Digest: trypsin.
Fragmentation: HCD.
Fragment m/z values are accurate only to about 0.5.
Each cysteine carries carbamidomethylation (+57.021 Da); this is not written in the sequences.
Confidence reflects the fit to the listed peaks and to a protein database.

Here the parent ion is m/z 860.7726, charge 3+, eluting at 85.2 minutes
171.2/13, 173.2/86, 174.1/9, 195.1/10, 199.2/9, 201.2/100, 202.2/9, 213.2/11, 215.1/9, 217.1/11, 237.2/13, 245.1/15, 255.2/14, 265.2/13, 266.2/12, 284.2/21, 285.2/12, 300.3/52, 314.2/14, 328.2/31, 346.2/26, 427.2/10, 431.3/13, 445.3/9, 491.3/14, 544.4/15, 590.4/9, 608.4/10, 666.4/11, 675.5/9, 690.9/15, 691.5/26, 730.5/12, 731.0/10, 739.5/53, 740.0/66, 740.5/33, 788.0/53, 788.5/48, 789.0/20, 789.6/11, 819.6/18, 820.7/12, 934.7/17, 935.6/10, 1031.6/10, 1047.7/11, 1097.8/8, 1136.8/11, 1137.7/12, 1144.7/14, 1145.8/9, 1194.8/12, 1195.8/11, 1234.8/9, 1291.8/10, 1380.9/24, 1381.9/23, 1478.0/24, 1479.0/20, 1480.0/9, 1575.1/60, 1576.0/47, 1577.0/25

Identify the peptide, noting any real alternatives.
SLVVDETYVPPPFSDDKFIFHK, high

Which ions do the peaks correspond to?
a2 173.2, b2 201.2, y2 284.2, b3 300.3, y3 431.3, y4 544.4, y11(2+) 690.9, y5 691.5, y12-H2O(2+) 730.5, y12(2+) 739.5, y13(2+) 788.0, y6 819.6, y6 iso1 820.7, y7 934.7, y7 iso1 935.6, y8-H2O 1031.6, y9 1136.8, y11 1380.9, y11 iso1 1381.9, y12 1478.0, y12 iso1 1479.0, y13 1575.1, y13 iso1 1576.0

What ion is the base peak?
mz=201.2; ion=b2; description=the first 2 residues (SL), charge 1+

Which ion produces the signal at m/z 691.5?
Identity of m/z 691.5: y5 - the last 5 residues (FIFHK), charge 1+.

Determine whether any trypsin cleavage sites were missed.
1, on the C-terminal side of K17.